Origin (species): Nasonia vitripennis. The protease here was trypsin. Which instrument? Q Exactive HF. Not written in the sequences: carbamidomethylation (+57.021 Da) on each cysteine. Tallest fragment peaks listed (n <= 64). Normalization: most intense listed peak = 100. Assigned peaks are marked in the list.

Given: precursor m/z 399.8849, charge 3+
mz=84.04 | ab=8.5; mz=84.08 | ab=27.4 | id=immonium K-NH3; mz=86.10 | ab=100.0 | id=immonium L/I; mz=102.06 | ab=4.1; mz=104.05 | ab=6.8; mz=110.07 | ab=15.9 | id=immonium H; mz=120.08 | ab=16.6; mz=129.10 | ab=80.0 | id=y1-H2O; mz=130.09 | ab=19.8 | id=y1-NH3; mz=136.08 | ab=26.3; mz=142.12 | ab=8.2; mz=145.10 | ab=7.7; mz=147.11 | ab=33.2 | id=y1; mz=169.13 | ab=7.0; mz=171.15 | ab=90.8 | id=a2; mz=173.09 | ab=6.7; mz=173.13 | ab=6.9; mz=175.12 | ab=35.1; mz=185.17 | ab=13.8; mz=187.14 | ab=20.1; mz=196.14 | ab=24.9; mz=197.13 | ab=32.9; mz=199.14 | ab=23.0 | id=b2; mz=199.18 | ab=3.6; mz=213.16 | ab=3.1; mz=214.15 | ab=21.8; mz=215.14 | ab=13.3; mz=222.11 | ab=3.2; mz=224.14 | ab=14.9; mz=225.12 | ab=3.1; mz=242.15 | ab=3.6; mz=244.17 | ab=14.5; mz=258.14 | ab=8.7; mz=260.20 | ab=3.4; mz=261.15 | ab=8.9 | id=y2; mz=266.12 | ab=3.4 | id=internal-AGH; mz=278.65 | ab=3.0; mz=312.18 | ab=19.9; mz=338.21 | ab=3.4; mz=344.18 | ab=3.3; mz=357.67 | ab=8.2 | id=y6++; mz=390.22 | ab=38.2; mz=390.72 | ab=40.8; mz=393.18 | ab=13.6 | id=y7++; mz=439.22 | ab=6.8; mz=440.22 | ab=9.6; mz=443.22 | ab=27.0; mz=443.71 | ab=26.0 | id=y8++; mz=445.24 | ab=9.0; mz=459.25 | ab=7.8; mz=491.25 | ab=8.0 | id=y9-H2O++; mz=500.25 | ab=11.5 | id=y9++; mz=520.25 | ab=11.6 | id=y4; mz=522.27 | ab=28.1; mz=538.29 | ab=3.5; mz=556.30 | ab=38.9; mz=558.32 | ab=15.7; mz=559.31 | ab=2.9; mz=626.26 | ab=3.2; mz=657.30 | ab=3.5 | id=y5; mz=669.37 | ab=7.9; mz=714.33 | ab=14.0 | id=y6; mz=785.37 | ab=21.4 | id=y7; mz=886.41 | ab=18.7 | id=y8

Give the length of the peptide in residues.
11 amino acid residues.

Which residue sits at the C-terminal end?
Lysine (K).

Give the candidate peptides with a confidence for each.
VVLTAGHCVNK
Posterior probability: 99%

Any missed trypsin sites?
Missed sites: 0.

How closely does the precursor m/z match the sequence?
Compared with the calculated m/z (399.8851), the error amounts to -0.6 ppm.

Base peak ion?
m/z 86.10 = immonium L/I; the immonium ion of leucine or isoleucine.